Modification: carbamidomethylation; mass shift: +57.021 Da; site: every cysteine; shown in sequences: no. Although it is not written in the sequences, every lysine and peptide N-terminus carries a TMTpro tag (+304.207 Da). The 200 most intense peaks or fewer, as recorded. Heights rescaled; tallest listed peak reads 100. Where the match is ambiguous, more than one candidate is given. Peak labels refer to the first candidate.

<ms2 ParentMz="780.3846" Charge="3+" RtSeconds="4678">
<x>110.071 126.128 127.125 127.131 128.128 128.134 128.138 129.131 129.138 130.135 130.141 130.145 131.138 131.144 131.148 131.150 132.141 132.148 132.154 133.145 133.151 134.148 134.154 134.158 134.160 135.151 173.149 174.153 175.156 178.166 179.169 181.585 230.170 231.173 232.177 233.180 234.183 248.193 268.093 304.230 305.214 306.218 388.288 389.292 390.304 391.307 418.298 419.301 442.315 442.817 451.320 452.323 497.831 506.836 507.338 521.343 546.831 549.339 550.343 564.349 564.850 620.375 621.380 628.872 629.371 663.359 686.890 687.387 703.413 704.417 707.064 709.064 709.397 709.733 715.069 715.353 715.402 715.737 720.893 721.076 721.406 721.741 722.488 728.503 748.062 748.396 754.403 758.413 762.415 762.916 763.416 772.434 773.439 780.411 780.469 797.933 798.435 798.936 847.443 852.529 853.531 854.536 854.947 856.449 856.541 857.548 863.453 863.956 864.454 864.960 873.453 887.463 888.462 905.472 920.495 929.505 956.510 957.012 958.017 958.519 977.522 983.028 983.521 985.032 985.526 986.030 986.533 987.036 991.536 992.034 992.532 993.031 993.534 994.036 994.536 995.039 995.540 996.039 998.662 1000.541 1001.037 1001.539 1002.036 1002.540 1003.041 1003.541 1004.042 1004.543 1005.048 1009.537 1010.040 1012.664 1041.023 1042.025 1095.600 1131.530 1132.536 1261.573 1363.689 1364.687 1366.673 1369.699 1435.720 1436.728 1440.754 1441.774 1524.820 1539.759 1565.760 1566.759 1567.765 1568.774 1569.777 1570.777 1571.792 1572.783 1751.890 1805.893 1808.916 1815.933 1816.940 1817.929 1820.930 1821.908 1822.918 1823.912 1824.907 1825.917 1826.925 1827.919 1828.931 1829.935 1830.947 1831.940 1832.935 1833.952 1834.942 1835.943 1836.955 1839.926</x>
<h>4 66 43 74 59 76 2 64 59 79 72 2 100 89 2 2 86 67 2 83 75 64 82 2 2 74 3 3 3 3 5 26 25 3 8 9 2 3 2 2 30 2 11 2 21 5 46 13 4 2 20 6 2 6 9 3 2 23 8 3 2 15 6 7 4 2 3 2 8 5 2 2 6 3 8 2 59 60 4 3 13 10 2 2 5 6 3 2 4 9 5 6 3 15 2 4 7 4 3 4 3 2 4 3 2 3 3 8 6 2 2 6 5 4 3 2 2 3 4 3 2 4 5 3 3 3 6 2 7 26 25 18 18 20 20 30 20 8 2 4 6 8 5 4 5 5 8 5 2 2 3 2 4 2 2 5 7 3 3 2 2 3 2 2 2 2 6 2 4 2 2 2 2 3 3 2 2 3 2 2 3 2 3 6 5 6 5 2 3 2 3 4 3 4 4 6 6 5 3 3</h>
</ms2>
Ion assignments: 126.128 (reporter), 127.125 (reporter), 127.131 (reporter), 128.128 (reporter), 128.134 (reporter), 128.138 (reporter), 129.131 (reporter), 129.138 (reporter), 130.135 (reporter), 130.141 (reporter), 130.145 (reporter), 131.138 (reporter), 131.144 (reporter), 131.148 (reporter), 131.150 (reporter), 132.141 (reporter), 132.148 (reporter), 132.154 (reporter), 133.145 (reporter), 133.151 (reporter), 134.148 (reporter), 134.154 (reporter), 134.158 (reporter), 134.160 (reporter), 135.151 (reporter), 305.214 (intact tag), 306.218 (intact tag isotope), 390.304 (a1), 391.307 (a1 isotope), 418.298 (b1), 419.301 (b1 isotope), 442.315 (y2(2+)), 442.817 (y2(2+) isotope), 451.320 (y1), 452.323 (y1 isotope), 497.831 (y3-H2O(2+)), 506.836 (y3(2+)), 521.343 (a2), 549.339 (b2), 550.343 (b2 isotope), 564.349 (y4(2+)), 564.850 (y4(2+) isotope), 620.375 (b3), 621.380 (b3 isotope), 628.872 (y5(2+)), 629.371 (y5(2+) isotope), 703.413 (b4-H3PO4), 704.417 (b4-H3PO4 isotope), 720.893 (y7-H3PO4(2+)), 1012.664 (y3)
Suggested sequence: IMAT(+79.97)S(+79.97)DEDEKK (99%)
Modified residues: phosphorylation on T4 and phosphorylation on S5
Formula: C75[13C]21H164N16[15N]6O37P2S
Calculated monoisotopic mass: 2338.1350 Da
Error: -1.3 ppm
Bond coverage: 8 of 10
Protein match: GPN-loop GTPase 2 (PF3D7_0917700, Q8I2X6)
Protein's organism: Plasmodium falciparum
Precursor neutral mass: 2338.132 Da
Residues the ladder does not order: T4-D6

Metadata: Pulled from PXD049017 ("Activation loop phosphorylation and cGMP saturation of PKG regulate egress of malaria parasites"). Origin (species): Plasmodium falciparum 3D7. The sample: strain: 3D7; material: schizonts; treatment: compound 2 for 2 h then washout for 15 min; extract: phosphopeptides (SMOAC TiO2 and Fe-NTA), high pH reversed-phase fraction; tmt mix: PKG-GFP control, pkg T695A and pkg T695E lines (rapamycin treated), 3 biological x 2 technical replicates; fraction: 4. The sample was digested using trypsin. For these measurements the instrument was Orbitrap Eclipse and fragmentation was done by HCD.